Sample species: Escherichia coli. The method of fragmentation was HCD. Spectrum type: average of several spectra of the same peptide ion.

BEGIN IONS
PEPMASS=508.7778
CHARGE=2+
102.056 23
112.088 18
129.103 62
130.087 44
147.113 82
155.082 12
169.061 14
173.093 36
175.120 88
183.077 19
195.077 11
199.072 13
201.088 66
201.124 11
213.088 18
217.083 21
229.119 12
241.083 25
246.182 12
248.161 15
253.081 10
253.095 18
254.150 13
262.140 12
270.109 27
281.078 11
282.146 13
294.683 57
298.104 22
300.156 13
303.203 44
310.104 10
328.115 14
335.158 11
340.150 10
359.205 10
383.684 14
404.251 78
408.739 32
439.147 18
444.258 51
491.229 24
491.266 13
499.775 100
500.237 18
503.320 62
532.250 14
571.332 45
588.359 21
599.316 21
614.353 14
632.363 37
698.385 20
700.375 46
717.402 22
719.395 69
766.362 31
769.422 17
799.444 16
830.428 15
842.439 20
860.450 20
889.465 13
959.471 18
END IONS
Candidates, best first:
#1 EAVEGSLRR (confidence 0.99)
Elemental formula: C41H73N15O15
Explained intensity: 39%
Bond coverage: 5 of 8
Peak assignments: 175.120 y1; 588.359 y5; 294.683 y5^2; 717.402 y6; 359.205 y6^2; 408.739 y7^2; 444.258 y8^2; 201.088 b2; 300.156 b3; 842.439 b8; 571.332 y5-17; 700.375 y6-17; 799.444 y7-17; 183.077 b2-18; 282.146 b3-18; 102.056 a1; 173.093 a2; 499.775 prec-18^2; 112.088 immonium R-17